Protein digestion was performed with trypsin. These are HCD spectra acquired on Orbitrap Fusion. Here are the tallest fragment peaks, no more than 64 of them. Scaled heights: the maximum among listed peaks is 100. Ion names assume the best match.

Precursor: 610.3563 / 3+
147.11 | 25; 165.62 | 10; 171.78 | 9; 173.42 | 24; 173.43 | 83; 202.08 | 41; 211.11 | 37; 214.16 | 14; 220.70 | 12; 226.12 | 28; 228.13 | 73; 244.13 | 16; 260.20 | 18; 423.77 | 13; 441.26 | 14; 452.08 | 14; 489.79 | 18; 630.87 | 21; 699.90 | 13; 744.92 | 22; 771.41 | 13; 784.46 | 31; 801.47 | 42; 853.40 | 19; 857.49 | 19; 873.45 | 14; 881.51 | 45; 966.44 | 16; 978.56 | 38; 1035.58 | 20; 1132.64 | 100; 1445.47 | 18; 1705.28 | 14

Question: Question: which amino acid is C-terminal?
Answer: Lysine (K).

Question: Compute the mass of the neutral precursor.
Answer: Applying (m/z − 1.00728) × 3 yields 1828.047 Da.

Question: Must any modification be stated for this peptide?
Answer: No, none.

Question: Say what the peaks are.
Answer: 147.11 [y1 +K], 260.20 [y2 +L], 784.46 [y7], 881.51 [y8 +P], 441.26 [y8²⁺], 978.56 [y9 +P], 489.79 [y9²⁺], 1035.58 [y10 +G], 1132.64 [y11 +P], 630.87 [y12²⁺ +K], 744.92 [y14²⁺ +LD], 801.47 [y15²⁺ +I], 228.13 [b2 +VQ], 211.11 [b2-NH3], 244.13 [int DK]

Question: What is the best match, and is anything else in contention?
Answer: VQILDKPGPPPGEIQLK
How sure: 0.99
Runners-up: none in contention